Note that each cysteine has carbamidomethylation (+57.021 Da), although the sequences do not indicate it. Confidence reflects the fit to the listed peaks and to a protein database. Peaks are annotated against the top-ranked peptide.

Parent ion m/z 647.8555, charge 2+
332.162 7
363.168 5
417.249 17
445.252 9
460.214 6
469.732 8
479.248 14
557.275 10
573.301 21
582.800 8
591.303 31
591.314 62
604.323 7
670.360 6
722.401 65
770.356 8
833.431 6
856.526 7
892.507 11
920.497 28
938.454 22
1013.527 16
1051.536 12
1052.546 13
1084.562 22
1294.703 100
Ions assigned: 332.162 (int(PAY)); 363.168 (int(AYQ)); 417.249 (a4); 445.252 (b4); 557.275 (int(PAYQP)); 573.301 (b5); 582.800 (y10-17^2); 591.314 (y10^2); 670.360 (b6); 722.401 (y6); 833.431 (y7-17); 892.507 (a8); 920.497 (b8); 1013.527 (y8); 1051.536 (b9); 1052.546 (b9 iso1); 1084.562 (y9); 1294.703 (p)
Rank 1: LPAYQPIHMPK
Est. probability: 99%
Not ruled out: n/a
Precursor mass error: +4.7 ppm; Cleavages seen: 8 of 10; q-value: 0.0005; Order not shown by the fragments: I7-H8, P10-K11

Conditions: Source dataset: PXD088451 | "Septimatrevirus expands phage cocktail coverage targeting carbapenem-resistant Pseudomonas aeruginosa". Digestion protease: trypsin. The instrument used was timsTOF HT.